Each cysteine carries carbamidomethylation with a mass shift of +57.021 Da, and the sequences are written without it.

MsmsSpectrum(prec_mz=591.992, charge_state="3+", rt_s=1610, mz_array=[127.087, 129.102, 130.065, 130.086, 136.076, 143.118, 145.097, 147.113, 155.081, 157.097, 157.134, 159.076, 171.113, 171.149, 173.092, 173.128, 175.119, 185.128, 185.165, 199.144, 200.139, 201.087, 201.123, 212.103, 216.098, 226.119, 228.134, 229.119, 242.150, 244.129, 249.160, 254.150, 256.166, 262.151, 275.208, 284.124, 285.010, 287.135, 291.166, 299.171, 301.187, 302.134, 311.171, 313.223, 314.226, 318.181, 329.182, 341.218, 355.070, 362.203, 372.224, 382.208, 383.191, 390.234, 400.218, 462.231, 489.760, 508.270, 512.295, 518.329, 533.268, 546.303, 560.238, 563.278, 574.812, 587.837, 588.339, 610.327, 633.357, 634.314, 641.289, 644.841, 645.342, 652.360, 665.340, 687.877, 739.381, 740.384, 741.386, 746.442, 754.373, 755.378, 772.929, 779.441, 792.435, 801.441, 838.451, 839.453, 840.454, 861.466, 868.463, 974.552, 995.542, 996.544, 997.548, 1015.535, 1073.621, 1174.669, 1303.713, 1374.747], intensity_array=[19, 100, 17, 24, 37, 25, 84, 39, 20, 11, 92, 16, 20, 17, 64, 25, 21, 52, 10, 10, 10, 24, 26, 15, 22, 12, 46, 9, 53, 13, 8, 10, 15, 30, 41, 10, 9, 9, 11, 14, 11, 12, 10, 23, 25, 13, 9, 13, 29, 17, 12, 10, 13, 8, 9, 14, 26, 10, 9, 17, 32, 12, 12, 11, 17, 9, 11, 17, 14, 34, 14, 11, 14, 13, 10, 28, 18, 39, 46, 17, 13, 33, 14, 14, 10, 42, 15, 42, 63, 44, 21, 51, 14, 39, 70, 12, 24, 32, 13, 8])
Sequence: ATGGLAETVIDIDKDKK - 0.99
Modifications: none
Explained intensity: 41%
Species: Acetivibrio thermocellus
Measured neutral mass: 1772.954 Da
Order not shown by the fragments: A1-T2
Interpreted peaks: 129.102 [y1-18], 130.086 [y1-17], 145.097 [a2], 147.113 [y1], 155.081 [b2-18], 173.092 [b2], 212.103 [b3-18], 216.098 [int. TGG], 228.134 [int. GGL], 242.150 [int. GLA], 275.208 [y2], 284.124 [int. AET-18], 287.135 [b4], 299.171 [int. GGLA], 302.134 [int. AET], 329.182 [int. TGGL], 372.224 [y3-18], 382.208 [b5-18], 390.234 [y3], 400.218 [b5], 518.329 [y4], 587.837 [y10^2+], 588.339 [y10^2+ iso1], 633.357 [y5], 652.360 [y11^2+], 687.877 [y12^2+], 746.442 [y6], 772.929 [y14^2+], 792.435 [y15-18^2+], 801.441 [y15^2+], 861.466 [y7], 974.552 [y8], 1073.621 [y9], 1174.669 [y10], 1303.713 [y11], 1374.747 [y12]

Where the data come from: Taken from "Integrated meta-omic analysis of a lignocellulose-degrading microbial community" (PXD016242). Conditions of this sample: organism: SEM1b microbial consortium (Ruminiclostridium thermocellum, Coprothermobacter proteolyticus, Methanothermobacter thermautotrophicus and others); material: cells from culture; medium: spruce cellulose medium; time: 23 h. Enzymatic digestion was performed using trypsin. For these measurements the instrument was Q Exactive and fragmentation was done by HCD.